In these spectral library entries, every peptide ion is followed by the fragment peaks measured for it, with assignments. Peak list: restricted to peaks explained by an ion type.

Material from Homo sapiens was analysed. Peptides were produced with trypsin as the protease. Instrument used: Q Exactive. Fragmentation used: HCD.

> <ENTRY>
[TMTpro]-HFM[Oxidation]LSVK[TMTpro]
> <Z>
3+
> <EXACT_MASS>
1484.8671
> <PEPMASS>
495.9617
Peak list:
110.071; 19 Imm-H
120.081; 100 Imm-F
201.123; 1 int LS
221.640; 21 b1^2
233.131; 3 int M[Oxidation]L-CO
261.126; 2 int M[Oxidation]L
295.111; 4 int FM[Oxidation]
295.174; 34 b2^2
305.214; 12 tag ion
368.692; 22 b3^2
414.278; 24 a1
442.273; 95 b1
451.319; 36 y1
459.744; 2 b5-H2O^2
550.387; 13 y2
561.344; 5 a2
589.341; 16 b2
619.406; 2 y3-H2O
637.420; 20 y3
672.379; 6 b3-CH4SO
736.375; 3 b3
750.503; 5 y4
833.538; 2 y5-CH4SO
Est. probability: 0.99

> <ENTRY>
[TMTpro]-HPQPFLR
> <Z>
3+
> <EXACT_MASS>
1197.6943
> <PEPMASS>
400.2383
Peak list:
101.071; 5 Imm-Q
110.072; 41 Imm-H
112.087; 6 Imm-R-NH3
120.081; 16 Imm-F
158.092; 12 y1-NH3
175.119; 38 y1
198.124; 15 int PQ-CO
217.133; 19 int PF-CO
221.640; 19 b1^2
226.119; 22 int PQ
245.128; 22 int PF
261.160; 4 b2-H2O^2
271.176; 17 y2-NH3
288.203; 8 y2
305.214; 34 tag ion
334.195; 3 b3^2
358.212; 5 int PFL
414.278; 67 a1
418.245; 7 y3-NH3
435.271; 11 y3
442.273; 100 b1
514.313; 3 y4-H2O
515.297; 11 y4-NH3
532.324; 96 y4
643.355; 16 y5-NH3
660.383; 12 y5
757.435; 15 y6
Est. probability: 0.99

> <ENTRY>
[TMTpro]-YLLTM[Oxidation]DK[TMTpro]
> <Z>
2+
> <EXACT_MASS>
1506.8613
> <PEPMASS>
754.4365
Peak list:
136.076; 7 Imm-Y
305.214; 52 tag ion
440.282; 50 a1
451.319; 67 y1
468.277; 100 b1
553.366; 16 a2
566.346; 17 y2
581.361; 77 b2
649.384; 21 y3-CH4SO
666.451; 8 a3
694.445; 43 b3
713.380; 4 y3
722.438; 34 parent-CH4SO^2
750.431; 32 y4-CH4SO
767.496; 5 a4
777.482; 5 b4-H2O
795.493; 23 b4
814.429; 6 y4
863.515; 17 y5-CH4SO
878.529; 6 b5-CH4SO
927.512; 3 y5
976.600; 12 y6-CH4SO
993.556; 13 b6-CH4SO
Est. probability: 0.99

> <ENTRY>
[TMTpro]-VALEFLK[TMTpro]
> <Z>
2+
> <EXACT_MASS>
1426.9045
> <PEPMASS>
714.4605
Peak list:
102.056; 12 Imm-E
120.081; 37 Imm-F
305.215; 81 tag ion
314.172; 10 int ALE
376.289; 50 a1
404.284; 93 b1
451.322; 100 y1
475.322; 55 b2
564.405; 28 y2
588.406; 31 b3
711.475; 33 y3
717.448; 57 b4
836.524; 13 a5
840.518; 20 y4
864.516; 41 b5
953.603; 14 y5
977.601; 14 b6
1024.640; 17 y6
Est. probability: 0.99

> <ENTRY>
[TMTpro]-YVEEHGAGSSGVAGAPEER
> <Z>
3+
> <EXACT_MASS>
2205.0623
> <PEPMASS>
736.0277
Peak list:
102.055; 8 Imm-E
110.072; 100 Imm-H
158.092; 3 y1-NH3
175.119; 25 y1
195.088; 9 int HG
199.108; 3 int PE-CO
226.119; 3 int GAP
227.103; 6 int PE
249.098; 4 int EH-H2O
267.109; 5 int EH
287.135; 3 y2-NH3
304.161; 20 y2
305.213; 4 tag ion
324.131; 3 int EHG
356.145; 6 int PEE
440.283; 6 a1
468.279; 20 b1
472.744; 3 b5-H2O^2
481.749; 23 b5^2
495.219; 3 int VEEH
501.254; 4 b6-H2O^2
510.260; 31 b6^2
513.231; 19 y4-NH3
530.257; 15 y4
545.778; 9 b7^2
567.346; 18 b2
574.289; 8 b8^2
601.295; 4 y5
608.799; 5 b9-H2O^2
617.805; 3 b9^2
652.315; 3 b10-H2O^2
658.316; 15 y6
668.393; 4 a3
680.826; 6 b11-H2O^2
689.832; 4 b11^2
691.323; 3 y15^2
696.389; 33 b3
729.353; 21 y7
797.436; 10 a4
825.431; 56 b4
828.422; 5 y8
885.443; 16 y9
962.488; 3 b5
972.475; 13 y10
1059.507; 8 y11
1116.528; 21 y12
1187.565; 13 y13
1226.575; 3 y14-H2O
1244.587; 31 y14
1381.645; 5 y15
Est. probability: 0.99

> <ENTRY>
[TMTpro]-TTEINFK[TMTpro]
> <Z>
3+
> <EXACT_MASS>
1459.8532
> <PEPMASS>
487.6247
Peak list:
102.055; 19 Imm-E
120.081; 72 Imm-F
228.134; 4 int IN
299.698; 2 y2^2
305.214; 22 tag ion
378.267; 4 a1
406.262; 28 b1
451.320; 80 y1
479.314; 5 a2
489.299; 26 b2-H2O
507.310; 32 b2
598.388; 27 y2
608.357; 31 a3
618.342; 11 b3-H2O
636.352; 100 b3
695.404; 20 y3-NH3
712.431; 11 y3
721.441; 5 a4
749.436; 13 b4
863.480; 7 b5
Est. probability: 0.98